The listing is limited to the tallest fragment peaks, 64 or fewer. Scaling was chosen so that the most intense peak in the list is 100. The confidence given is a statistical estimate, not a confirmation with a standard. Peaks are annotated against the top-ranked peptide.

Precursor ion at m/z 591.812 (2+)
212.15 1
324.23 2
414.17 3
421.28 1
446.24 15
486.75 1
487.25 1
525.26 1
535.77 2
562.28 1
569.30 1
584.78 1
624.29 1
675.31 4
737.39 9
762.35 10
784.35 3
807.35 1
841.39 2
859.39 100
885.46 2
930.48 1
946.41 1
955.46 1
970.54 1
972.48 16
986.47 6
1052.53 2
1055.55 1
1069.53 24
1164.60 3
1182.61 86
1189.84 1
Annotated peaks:
b3 324.23
int. PSND 414.17
b4 421.28
y4 446.24
y9 2+ 486.75
y6 675.31
b7 737.39
y7 762.35
y8-H2O 841.39
y8 859.39
y9-NH3 955.46
y9 972.48
y10 1069.53
parent 1182.61
Proposed peptide: LPLPSNDPSSR [secure]
PTMs: none; Chemical formula: C50H83N15O18; Calculated mass: 1181.6041 Da; Cleavages seen: 6 of 10; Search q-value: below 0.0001; Order taken from the database: N6-D7, P8-R11

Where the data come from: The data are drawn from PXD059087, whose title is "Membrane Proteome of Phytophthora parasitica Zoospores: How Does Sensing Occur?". The sample analysed here came from Phytophthora nicotianae. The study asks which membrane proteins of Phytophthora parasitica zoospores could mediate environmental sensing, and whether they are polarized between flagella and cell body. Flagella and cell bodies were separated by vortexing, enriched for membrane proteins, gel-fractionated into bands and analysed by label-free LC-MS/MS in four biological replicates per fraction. Recorded for this sample: material: zoospore flagella membrane fraction; time: zoospore stage; medium: V8 liquid medium, then 2% water agar for 7 days, zoospores released in water; extract: membrane-enriched (Mem-PER), SDS-PAGE gel band in-gel tryptic digest. Protease: trypsin. Spectra from timsTOF Pro.